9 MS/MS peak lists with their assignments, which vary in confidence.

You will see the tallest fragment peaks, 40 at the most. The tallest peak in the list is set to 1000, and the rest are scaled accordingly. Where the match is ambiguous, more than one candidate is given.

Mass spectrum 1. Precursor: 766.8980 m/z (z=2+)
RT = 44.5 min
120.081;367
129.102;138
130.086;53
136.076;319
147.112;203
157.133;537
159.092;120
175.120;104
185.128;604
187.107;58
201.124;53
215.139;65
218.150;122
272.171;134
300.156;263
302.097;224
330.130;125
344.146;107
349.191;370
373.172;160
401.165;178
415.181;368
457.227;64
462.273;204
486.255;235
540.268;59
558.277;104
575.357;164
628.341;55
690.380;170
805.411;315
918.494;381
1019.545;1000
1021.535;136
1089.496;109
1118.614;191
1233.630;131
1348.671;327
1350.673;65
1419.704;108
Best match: LADDVTLDDLIMAK
P(correct): 99%
Elemental formula: C66H113N15O24S | Mass error: +0.7 ppm | Precursor neutral mass: 1531.781 Da
What each peak is: 129.10 [y1-H2O] | 130.09 [y1-NH3] | 147.11 [y1] | 157.13 [a2] | 185.13 [b2] | 201.12 [y2-NH3] | 215.14 [int(TL)] | 218.15 [y2] | 300.16 [b3] | 302.10 [int(ADD)] | 330.13 [int(DDV)] | 344.15 [int(LDD)] | 349.19 [y3] | 401.17 [int(ADDV)] | 415.18 [b4] | 457.23 [int(LDDL)] | 462.27 [y4] | 575.36 [y5] | 690.38 [y6] | 805.41 [y7] | 918.49 [y8] | 1019.55 [y9] | 1118.61 [y10] | 1233.63 [y11] | 1348.67 [y12] | 1419.70 [y13]

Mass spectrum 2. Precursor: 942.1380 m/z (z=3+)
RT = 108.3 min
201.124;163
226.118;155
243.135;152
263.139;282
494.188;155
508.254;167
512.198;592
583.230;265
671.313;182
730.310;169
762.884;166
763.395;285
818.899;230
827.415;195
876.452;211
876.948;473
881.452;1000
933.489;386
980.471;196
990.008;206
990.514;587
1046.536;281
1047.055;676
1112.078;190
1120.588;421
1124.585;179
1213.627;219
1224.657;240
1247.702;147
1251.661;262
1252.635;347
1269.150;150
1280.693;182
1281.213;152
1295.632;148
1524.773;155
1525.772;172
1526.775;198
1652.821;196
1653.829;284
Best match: [Carbamyl]-DLENAFLNLVQC[Carbamidomethyl]IQNKPLYFADR
P(correct): 90%
Elemental formula: C126H194N34O38S | Mass error: -3.3 ppm | Precursor neutral mass: 2823.392 Da
What each peak is: 508.25 [y4] | 671.31 [y5] | 762.88 [y12++] | 876.45 [y14++] | 881.45 [y7] | 990.01 [y16++] | 1046.54 [y17++] | 1251.66 [y10] | 1524.77 [y12] | 1525.77 [y12 isotope] | 1526.78 [y12 2nd isotope] | 1652.82 [y13] | 1653.83 [y13 isotope]

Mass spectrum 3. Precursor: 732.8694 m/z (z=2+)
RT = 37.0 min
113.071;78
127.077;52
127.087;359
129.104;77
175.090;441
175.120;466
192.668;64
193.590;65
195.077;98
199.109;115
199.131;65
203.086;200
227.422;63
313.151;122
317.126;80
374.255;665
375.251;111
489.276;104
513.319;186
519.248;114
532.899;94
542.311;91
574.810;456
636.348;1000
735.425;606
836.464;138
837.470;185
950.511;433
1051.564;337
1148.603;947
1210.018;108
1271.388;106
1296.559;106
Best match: AMNPTNTVFDAKR
P(correct): 99%
Elemental formula: C62H101N19O20S | Mass error: +3.5 ppm | Precursor neutral mass: 1463.724 Da
What each peak is: 175.09 [a2] | 175.12 [y1] | 199.11 [int(PT)] | 203.09 [b2] | 313.15 [int(NPT)] | 317.13 [b3] | 374.26 [y3] | 489.28 [y4] | 574.81 [y10++] | 636.35 [y5] | 735.43 [y6] | 836.46 [y7] | 950.51 [y8] | 1051.56 [y9] | 1148.60 [y10]

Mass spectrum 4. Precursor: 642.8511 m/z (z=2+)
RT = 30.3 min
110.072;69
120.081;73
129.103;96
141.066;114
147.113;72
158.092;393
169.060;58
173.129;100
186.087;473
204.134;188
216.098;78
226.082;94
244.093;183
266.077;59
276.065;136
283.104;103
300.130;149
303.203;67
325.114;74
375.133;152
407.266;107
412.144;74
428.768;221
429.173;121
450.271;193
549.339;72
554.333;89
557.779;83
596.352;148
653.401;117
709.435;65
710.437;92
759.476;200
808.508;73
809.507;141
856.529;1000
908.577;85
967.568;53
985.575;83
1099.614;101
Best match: NANEPPLVFVGK
P(correct): 99%
Elemental formula: C59H93N15O17 | Mass error: +0.2 ppm | Precursor neutral mass: 1283.688 Da
What each peak is: 120.08 [imm F] | 129.10 [y1-H2O] | 147.11 [y1] | 158.09 [a2] | 169.06 [b2-NH3] | 186.09 [b2] | 204.13 [y2] | 216.10 [int(NE-CO)] | 226.08 [int(NE-H2O)] | 244.09 [int(NE)] | 283.10 [b3-NH3] | 300.13 [b3] | 303.20 [y3] | 407.27 [int(PPLV)] | 412.14 [b4-NH3] | 428.77 [y8++] | 429.17 [b4] | 450.27 [y4] | 549.34 [y5] | 554.33 [int(PPLVF)] | 653.40 [int(PPLVFV)] | 759.48 [y7] | 856.53 [y8] | 967.57 [y9-H2O] | 985.58 [y9] | 1099.61 [y10]

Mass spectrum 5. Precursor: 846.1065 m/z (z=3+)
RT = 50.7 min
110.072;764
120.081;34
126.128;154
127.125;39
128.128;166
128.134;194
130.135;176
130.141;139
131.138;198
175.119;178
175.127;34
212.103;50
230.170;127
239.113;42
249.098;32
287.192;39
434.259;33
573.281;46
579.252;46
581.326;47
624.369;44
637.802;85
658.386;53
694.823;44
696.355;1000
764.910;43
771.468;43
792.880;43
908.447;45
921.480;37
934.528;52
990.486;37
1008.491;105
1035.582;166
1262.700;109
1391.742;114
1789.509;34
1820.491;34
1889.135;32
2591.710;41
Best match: TKGFFDPNTHENLTYLQLLQ[Deamidated]R
P(correct): 55%
Close rivals: TKGFFDPNTHENLTYLQ[Deamidated]LLQR - 35%
The peaks do not settle the modification site.
Precursor neutral mass: 2535.298 Da
What each peak is for the first candidate: 110.07 [imm H] | 120.08 [imm F] | 175.12 [y1] | 212.10 [int(PN)] | 239.11 [int(TH)] | 573.28 [b10++] | 579.25 [int(PNTHE)] | 637.80 [b11++] | 658.39 [y5] | 694.82 [b12++] | 764.91 [y12++] | 771.47 [y6] | 792.88 [b14-H2O++] | 934.53 [y7] | 990.49 [b9-H2O] | 1008.49 [b9] | 1035.58 [y8] | 1262.70 [y10] | 1391.74 [y11]

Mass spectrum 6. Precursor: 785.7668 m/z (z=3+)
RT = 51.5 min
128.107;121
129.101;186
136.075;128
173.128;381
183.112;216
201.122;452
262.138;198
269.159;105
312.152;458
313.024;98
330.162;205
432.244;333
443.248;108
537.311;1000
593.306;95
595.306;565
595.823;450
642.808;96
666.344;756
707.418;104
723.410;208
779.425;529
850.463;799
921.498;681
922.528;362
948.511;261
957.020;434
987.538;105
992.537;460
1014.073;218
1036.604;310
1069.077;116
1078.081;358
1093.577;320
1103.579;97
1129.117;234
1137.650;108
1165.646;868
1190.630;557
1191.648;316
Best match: [Carbamyl]-GLNVLRIINEPTAAAIAYGLDK
P(correct): 90%
Elemental formula: C105H175N29O32 | Mass error: -7.3 ppm | Precursor neutral mass: 2354.279 Da
What each peak is: 129.10 [y1-H2O] | 136.08 [imm Y] | 262.14 [y2] | 432.24 [y4] | 595.31 [y5] | 595.82 [y12++] | 666.34 [y6] | 779.43 [y7] | 850.46 [y8] | 921.50 [y9] | 992.54 [y10] | 1093.58 [y11] | 1190.63 [y12]

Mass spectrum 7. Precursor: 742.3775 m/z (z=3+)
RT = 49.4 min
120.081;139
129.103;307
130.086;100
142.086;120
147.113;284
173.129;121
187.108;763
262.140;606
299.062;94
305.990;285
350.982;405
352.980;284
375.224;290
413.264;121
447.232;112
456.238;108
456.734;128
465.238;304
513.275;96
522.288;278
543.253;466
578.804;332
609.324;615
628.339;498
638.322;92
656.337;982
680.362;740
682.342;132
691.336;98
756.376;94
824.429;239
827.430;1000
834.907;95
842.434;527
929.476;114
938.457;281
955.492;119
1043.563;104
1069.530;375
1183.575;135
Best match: EREQIMVLNNK[Carbamyl]FASFIDK
P(correct): 90%
Elemental formula: C98H157N27O30S | Mass error: -9.1 ppm | Precursor neutral mass: 2224.111 Da
What each peak is: 120.08 [imm F] | 129.10 [y1-H2O] | 130.09 [y1-NH3] | 147.11 [y1] | 262.14 [y2] | 375.22 [y3] | 513.28 [int(LNNK[Carbamyl])] | 522.29 [y4] | 543.25 [b4] | 609.32 [y5] | 628.34 [a5] | 638.32 [b5-H2O] | 656.34 [b5] | 680.36 [y6] | 827.43 [y7]

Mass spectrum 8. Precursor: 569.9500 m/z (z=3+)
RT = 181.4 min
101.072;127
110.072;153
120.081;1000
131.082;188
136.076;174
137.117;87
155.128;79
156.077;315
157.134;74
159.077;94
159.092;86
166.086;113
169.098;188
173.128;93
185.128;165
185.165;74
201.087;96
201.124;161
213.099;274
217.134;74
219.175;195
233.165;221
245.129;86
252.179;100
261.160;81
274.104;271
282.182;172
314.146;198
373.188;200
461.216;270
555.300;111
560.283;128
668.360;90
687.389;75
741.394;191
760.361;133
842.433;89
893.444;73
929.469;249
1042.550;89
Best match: FLSQPFQ[Deamidated]VAEVFTGH
P(correct): 50%
Close rivals: FLSQ[Deamidated]PFQVAEVFTGH - 40%; FLSQPFQVAEVFTGH picked at isotope +1 - 5%
Precursor neutral mass: 1706.828 Da
What each peak is for the first candidate: 101.07 [imm Q] | 110.07 [imm H] | 120.08 [imm F] | 131.08 [int(TG-CO)] | 156.08 [y1] | 159.08 [int(TG)] | 173.13 [int(LS-CO)] | 201.09 [int(AE)] | 201.12 [int(LS)] | 213.10 [y2] | 217.13 [int(PF-CO)] | 233.17 [a2] | 245.13 [int(PF)] | 261.16 [b2] | 314.15 [y3] | 373.19 [int(QPF)] | 461.22 [y4] | 560.28 [y5] | 760.36 [y7]

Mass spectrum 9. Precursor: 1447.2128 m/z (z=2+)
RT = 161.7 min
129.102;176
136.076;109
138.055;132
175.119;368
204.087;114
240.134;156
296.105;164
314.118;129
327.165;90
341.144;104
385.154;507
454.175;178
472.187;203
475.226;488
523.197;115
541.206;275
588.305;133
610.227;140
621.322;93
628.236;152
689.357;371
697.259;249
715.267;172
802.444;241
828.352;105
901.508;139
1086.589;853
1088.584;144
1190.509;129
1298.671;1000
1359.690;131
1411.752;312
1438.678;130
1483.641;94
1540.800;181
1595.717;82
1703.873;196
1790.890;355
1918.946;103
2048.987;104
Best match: [Acetyl]-ATVASSSSLEKSYELPDGQVITIGNER
P(correct): 85%
Elemental formula: C123H201N33O47 | Mass error: -8.4 ppm | Precursor neutral mass: 2892.411 Da
What each peak is: 136.08 [imm Y] | 175.12 [y1] | 475.23 [y4] | 588.31 [y5] | 689.36 [y6] | 802.44 [y7] | 901.51 [y8] | 1086.59 [y10] | 1298.67 [y12] | 1411.75 [y13] | 1540.80 [y14] | 1703.87 [y15] | 1790.89 [y16]

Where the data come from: The sample comes from Homo sapiens. Fragmentation = HCD.